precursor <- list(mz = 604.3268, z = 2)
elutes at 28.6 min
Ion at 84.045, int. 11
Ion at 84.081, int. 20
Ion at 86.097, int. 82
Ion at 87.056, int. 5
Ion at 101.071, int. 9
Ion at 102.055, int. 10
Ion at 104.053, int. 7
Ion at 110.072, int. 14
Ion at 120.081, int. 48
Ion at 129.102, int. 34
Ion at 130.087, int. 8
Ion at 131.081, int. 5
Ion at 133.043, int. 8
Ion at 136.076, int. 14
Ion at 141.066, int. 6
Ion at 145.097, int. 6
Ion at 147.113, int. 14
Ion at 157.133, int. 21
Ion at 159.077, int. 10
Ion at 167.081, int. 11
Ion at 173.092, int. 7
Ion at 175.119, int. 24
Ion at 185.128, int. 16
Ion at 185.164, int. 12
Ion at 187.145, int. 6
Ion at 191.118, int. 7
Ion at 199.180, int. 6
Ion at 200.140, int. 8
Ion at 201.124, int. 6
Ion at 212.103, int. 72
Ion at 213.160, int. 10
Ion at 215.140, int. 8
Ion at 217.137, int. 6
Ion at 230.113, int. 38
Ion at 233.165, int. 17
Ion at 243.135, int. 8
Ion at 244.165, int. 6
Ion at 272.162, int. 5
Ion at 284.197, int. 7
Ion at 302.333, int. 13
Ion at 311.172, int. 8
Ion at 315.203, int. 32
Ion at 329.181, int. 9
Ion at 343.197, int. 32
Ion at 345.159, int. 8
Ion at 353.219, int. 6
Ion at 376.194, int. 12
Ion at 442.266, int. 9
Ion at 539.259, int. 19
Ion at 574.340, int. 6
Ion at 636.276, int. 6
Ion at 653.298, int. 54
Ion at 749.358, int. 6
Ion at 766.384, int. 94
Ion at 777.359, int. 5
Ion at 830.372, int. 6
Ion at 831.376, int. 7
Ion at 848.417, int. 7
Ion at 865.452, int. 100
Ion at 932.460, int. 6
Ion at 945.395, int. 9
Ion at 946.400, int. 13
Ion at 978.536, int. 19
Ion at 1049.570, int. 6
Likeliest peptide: ASAIVLNYSNR
Match confidence: 0.70
Lower-ranked matches: ASALVLNYSNR, probability 0.30
I/L variants: identical fragment masses.
Measured neutral mass: 1206.639 Da
Marked peaks for the first candidate:
- 175.12: y1
- 376.19: y3
- 539.26: y4
- 653.30: y5
- 766.38: y6
- 865.45: y7
- 978.54: y8
- 1049.57: y9
- 159.08: b2
- 230.11: b3
- 343.20: b4
- 442.27: b5
- 636.28: y5-NH3
- 749.36: y6-NH3
- 141.07: b2-H2O
- 212.10: b3-H2O
- 131.08: a2
- 315.20: a4
- 157.13: internal AI-CO
- 185.13: internal AI
- 185.16: internal IV-CO
- 213.16: internal IV
- 272.16: internal SAI
- 284.20: internal AIV
- 86.10: imm(L/I)
- 87.06: imm(N)
- 136.08: imm(Y)

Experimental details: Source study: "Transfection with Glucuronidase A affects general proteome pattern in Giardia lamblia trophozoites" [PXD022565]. In terms of species, the sample is from Giardia duodenalis assemblage B. Sample details: strain: WBC6; material: trophozoites; genotype: wild type (untransfected); medium: modified TYI-S-33. The protease here was trypsin. The mass spectrometer used was Q Exactive HF, with HCD as the fragmentation method.